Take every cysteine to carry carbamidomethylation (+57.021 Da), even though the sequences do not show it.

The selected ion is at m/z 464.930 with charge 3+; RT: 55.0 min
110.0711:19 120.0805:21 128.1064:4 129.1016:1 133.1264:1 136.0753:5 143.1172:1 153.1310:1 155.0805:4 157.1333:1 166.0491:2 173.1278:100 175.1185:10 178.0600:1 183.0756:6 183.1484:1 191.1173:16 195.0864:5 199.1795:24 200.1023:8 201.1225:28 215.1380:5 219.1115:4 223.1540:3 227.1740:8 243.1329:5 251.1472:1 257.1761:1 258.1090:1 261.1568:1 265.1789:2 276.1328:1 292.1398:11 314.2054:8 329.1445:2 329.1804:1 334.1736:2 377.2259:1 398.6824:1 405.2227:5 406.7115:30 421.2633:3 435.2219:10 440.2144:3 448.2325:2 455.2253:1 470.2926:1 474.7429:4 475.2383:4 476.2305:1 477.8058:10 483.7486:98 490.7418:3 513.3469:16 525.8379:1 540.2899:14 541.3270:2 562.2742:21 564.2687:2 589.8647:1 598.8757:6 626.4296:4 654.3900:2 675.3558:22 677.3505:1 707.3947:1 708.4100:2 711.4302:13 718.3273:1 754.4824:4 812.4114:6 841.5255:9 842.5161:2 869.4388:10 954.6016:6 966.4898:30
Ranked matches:
  SLIIPGHINCIR, confident
Theoretical neutral mass: 1391.7707 Da; Explained intensity: 71%; Bonds covered: 9 of 11; Neutral mass: 1391.768 Da
Assigned peaks: 173.1278 a2+ | 483.7486 y8++ | 406.7115 y6++ | 966.4898 y8+ | 201.1225 b2+ | 199.1795 int. LI-CO | 675.3558 y5+ | 562.2742 y4+ | 110.0711 Imm-H | 540.2899 y9++ | 292.1398 int. PGH | 869.4388 y7+ | 435.2219 y7++ | 175.1185 y1+ | 314.2054 b3+ | 227.1740 int. LI | 812.4114 y6+ | 405.2227 int. IPGH | 195.0864 int. GH | 155.0805 int. PG | 475.2383 y8-NH3++ | 223.1540 int. HI-CO | 448.2325 y3+ | 251.1472 int. HI

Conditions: Source species: Homo sapiens. Conditions of this sample: extract: whole proteome; method: triplex SILAC (light/medium/heavy), basic reversed-phase fractionation, Q Exactive; silac mix: light lenalidomide 1 uM, medium lenalidomide 10 uM, heavy DMSO; fraction: 16. Peptides were fragmented with HCD.